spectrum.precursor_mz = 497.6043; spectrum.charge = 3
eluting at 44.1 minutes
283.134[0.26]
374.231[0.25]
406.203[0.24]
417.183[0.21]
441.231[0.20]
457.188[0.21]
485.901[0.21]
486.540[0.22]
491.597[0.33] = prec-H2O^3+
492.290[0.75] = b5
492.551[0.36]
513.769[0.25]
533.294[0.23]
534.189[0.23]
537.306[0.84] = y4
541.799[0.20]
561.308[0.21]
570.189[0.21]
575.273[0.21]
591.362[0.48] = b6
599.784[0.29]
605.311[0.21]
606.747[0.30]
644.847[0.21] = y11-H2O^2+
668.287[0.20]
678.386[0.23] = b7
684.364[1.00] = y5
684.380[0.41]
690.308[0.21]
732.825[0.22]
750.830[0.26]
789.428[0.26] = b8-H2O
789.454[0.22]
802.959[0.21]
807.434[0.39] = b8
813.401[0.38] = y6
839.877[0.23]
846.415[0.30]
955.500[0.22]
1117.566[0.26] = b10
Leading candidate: ALHLGVSEFYVQK
Estimated confidence: firm, 99%
Molecular formula: C70H107N17O19 | Precursor error: -1.2 ppm | Backbone bonds with an ion: 6 of 12 | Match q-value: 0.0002 | Organism: Candidatus Lokiarchaeum

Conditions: The sample was taken from Candidatus Lokiarchaeum ossiferum. Sample details: material: formaldehyde-crosslinked cell lysate; treatment: anti-Lokiactin antibody pull-down; extract: immunoprecipitation, on-bead digest. Proteolysis was carried out with trypsin. Spectra were acquired on timsTOF HT.